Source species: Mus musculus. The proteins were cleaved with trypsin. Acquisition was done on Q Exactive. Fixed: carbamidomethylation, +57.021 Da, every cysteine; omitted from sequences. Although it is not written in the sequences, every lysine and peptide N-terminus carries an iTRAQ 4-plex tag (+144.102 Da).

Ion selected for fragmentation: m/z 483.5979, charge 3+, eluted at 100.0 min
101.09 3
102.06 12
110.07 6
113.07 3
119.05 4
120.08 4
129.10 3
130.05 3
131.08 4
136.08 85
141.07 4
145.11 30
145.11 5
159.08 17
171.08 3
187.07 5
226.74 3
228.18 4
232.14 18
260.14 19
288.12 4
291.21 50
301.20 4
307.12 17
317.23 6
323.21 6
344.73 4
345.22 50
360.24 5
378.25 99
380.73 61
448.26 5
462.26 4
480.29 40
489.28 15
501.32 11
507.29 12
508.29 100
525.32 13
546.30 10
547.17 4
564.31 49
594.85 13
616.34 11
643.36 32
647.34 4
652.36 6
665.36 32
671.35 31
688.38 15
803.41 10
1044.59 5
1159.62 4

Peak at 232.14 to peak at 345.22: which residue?
That is a gap of 113.08, so it matches leucine or isoleucine (L/I) (residue mass 113.08).

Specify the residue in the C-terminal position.
Residue: lysine (K).

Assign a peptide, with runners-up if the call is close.
SIYYITGESK (probable, 90%)

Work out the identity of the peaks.
y1 291.21; y2 378.25; y3 507.29; y4 564.31; y5 665.36; b1 232.14; b2 345.22; b3 508.29; b4 671.35; y2-H2O 360.24; y3-H2O 489.28; y4-H2O 546.30; y5-H2O 647.34; a2 317.23; a3 480.29; a4 643.36; TG-CO internal 131.08; TG-H2O internal 141.07; TG internal 159.08; GE internal 187.07; TGE internal 288.12; imm E 102.06; imm Y 136.08; intact tag 145.11

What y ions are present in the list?
y1, y2, y3, y4 and y5.

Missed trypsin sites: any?
Missed cleavages: none.

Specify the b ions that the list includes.
b1, b2, b3 and b4.